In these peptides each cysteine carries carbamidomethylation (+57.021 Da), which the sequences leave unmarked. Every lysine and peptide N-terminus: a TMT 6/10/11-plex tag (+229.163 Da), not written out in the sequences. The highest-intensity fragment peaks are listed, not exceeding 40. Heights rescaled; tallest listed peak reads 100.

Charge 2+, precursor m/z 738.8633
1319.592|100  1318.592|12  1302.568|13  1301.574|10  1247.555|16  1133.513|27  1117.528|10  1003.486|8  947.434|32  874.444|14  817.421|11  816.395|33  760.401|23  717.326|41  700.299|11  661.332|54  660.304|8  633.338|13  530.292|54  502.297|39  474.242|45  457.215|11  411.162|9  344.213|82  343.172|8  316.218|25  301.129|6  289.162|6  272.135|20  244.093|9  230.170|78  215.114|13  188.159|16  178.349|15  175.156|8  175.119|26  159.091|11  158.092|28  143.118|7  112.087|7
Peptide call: NWMVGGEGGAGGR
Confidence: near certain
Modifications: only the fixed ones
Chemical formula: C59[13C]4H98N19[15N]O19S
Theoretical neutral mass: 1475.7142 Da
Explained intensity: 78%
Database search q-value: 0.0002
Protein match: Ubiquinol-cytochrome-c reductase complex assembly factor 3 (UQCC3, Q6UW78)
Position in protein: 79-91
Species: Homo sapiens
Observed mass: 1475.712 Da
Order not shown by the fragments: none
Assigned peaks: 112.087: imm R-NH3 | 158.092: y1-NH3 | 159.091: imm W | 175.119: y1 | 215.114: y2-NH3 | 230.170: whole tag | 244.093: internal GGE | 272.135: y3-NH3 | 289.162: y3 | 316.218: a1 | 343.172: y4-NH3 | 344.213: b1 | 457.215: y6-NH3 | 474.242: y6 | 502.297: a2 | 530.292: b2 | 633.338: a3 | 660.304: y8 | 661.332: b3 | 700.299: y9-NH3 | 717.326: y9 | 760.401: b4 | 816.395: y10 | 817.421: b5 | 874.444: b6 | 947.434: y11 | 1003.486: b7 | 1117.528: b9 | 1133.513: y12

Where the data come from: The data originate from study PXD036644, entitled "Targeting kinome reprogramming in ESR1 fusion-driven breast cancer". Species listed for the study: Homo sapiens and Mus musculus. The study profiles proteome, phosphoproteome and enriched kinome of estrogen receptor-positive breast cancer patient-derived xenograft tumors, including ESR1 fusion-driven models, to find kinase reprogramming that could be targeted. Tumors were compared in multiplexed TMT experiments with deep fractionation and by targeted kinobead assays. Sample conditions: material: patient-derived xenograft tumor; clinical group: ER-positive breast cancer; fraction: 04. Proteolysis was carried out with trypsin. MS instrument: LTQ Orbitrap | fragmentation: HCD.